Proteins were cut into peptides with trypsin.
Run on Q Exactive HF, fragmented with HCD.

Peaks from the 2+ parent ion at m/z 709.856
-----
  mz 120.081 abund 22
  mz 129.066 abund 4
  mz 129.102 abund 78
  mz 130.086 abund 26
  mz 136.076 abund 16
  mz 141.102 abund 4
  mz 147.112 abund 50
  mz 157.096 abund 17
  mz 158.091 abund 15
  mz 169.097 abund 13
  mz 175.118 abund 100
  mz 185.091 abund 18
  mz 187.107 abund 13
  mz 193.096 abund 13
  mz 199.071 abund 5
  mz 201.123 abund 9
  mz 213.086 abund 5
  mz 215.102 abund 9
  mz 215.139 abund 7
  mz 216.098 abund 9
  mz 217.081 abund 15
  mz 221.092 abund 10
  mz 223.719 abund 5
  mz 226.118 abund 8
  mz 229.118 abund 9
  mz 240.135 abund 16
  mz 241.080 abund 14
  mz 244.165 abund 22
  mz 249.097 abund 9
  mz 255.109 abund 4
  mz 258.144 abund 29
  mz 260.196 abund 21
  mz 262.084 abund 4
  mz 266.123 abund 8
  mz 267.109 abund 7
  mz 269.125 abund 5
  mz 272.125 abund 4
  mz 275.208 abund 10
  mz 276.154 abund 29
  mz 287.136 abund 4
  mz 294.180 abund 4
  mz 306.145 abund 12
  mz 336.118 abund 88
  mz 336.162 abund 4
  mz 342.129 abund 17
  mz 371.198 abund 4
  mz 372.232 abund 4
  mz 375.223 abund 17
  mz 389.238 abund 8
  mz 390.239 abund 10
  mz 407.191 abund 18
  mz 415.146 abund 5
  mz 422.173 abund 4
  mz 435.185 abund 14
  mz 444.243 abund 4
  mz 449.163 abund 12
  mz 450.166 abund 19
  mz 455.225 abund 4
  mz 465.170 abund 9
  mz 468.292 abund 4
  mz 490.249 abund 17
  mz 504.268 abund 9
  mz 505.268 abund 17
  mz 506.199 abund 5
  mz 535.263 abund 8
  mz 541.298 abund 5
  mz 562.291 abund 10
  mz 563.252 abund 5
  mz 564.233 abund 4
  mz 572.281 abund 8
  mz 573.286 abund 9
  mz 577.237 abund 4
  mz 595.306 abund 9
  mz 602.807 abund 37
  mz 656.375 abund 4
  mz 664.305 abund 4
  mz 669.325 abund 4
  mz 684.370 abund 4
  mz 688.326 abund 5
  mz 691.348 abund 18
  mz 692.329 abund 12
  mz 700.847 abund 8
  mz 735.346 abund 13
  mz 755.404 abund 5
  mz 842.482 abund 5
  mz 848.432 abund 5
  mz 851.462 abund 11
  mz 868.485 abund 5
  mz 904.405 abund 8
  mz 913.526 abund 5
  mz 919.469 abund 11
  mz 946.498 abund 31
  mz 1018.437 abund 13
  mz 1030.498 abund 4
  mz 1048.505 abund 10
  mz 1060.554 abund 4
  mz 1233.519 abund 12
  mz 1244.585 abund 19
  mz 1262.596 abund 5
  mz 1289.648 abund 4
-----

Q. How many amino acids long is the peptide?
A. It has 12 residues.

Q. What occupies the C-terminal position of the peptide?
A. Arginine, symbol R.

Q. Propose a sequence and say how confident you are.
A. VDREALALC(+57.02)TDR (almost certain, 99%)

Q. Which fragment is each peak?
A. 175.118: y1; 664.305: y5; 735.346: y6; 848.432: y7; 919.469: y8; 1048.505: y9; 602.807: y10(2+); 215.102: b2; 371.198: b3; 684.370: b6; 755.404: b7; 868.485: b8; 1244.585: b11; 158.091: y1-NH3; 1030.498: y9-H2O; 851.462: b8-NH3; 187.107: a2; 656.375: a6; 700.847: prec-H2O(2+)

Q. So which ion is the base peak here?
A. The peak at m/z 175.118 is assigned to y1, which represents the last residue (R), charge 1+.

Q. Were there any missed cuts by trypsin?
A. The number of missed sites is 1: after R3.